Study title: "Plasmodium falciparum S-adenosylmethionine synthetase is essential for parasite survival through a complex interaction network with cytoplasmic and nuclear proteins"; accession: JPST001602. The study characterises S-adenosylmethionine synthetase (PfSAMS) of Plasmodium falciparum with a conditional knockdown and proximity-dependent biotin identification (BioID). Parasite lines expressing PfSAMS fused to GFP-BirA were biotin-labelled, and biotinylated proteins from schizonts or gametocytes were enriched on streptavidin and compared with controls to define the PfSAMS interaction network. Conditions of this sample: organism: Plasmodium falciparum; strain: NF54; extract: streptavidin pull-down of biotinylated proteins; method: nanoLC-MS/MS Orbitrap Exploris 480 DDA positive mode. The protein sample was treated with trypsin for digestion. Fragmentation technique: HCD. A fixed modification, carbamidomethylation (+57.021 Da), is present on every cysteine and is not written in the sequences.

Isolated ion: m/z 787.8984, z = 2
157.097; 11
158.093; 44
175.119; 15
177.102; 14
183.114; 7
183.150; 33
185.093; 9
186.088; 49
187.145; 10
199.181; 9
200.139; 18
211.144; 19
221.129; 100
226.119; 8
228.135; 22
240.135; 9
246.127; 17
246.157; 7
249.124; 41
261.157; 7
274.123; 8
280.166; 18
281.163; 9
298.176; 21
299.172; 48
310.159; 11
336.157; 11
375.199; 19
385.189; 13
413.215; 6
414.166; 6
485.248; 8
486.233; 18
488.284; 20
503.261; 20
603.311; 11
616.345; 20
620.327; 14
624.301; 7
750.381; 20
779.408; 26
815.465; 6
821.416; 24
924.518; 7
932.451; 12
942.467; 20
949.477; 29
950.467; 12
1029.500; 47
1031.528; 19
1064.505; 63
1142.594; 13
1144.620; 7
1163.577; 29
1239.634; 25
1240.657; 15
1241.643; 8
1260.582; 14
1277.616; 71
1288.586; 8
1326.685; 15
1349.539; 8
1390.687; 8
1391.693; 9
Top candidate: TFSPLSYYIQNNK, probability 99%
Elemental formula: C73H107N17O22 | Calculated monoisotopic mass: 1573.7777 Da | Intensity explained: 36% | Bond coverage: 10 of 12 | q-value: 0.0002 | Observed mass: 1573.782 Da | Stretches of unproven order: T1-F2, N12-K13
Peaks accounted for: a2 221.129; b2 249.124; y2 261.157; int(SPL-18) 280.166; int(SPL) 298.176; b3 336.157; y3 375.199; int(SYY) 414.166; y4-18 485.248; y4-17 486.233; y4 503.261; y5 616.345; y10(2+) 620.327; int(PLSYY) 624.301; y6 779.408; y7 942.467; y8 1029.500; y9 1142.594; y10 1239.634; y11 1326.685